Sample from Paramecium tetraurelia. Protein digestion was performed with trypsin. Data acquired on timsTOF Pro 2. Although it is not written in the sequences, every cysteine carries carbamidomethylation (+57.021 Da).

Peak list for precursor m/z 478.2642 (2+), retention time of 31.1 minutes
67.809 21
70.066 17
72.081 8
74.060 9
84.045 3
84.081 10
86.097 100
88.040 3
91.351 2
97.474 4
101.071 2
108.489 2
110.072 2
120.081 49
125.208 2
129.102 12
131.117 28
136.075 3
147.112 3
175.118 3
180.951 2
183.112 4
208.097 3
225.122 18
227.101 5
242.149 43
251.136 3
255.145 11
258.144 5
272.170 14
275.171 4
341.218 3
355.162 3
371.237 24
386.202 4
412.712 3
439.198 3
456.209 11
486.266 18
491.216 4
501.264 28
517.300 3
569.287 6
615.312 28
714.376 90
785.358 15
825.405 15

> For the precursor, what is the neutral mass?
The calculation (m/z − 1.00728) × 2 returns 954.514 Da.

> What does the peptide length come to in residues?
Length: 8 residues.

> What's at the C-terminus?
R, that is, arginine.

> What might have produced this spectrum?
LQVEDVPR
ID confidence: 99%

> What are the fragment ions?
70.066 is imm. P | 72.081 is imm. V | 84.045 is imm. E-18 | 86.097 is imm. L/I | 88.040 is imm. D | 101.071 is imm. Q | 175.118 is y1 | 225.122 is b2-17 | 242.149 is b2 | 255.145 is y2-17 | 272.170 is y2 | 341.218 is b3 | 371.237 is y3 | 412.712 is y7-18^2 | 486.266 is y4 | 615.312 is y5 | 714.376 is y6 | 825.405 is y7-17

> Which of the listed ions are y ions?
y1, y2, y3, y4, y5 and y6.

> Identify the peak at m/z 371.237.
At m/z 371.237 the ion is y3, which denotes the last 3 residues (VPR), charge 1+.

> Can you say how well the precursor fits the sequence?
Using the theoretical m/z of 478.2640, one obtains an error of +0.4 ppm.

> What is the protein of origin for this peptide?
TOG domain-containing protein (GSPATT00032141001, A0BTP2), residues 456 to 463; the same sequence is also encoded elsewhere (other genes: 1).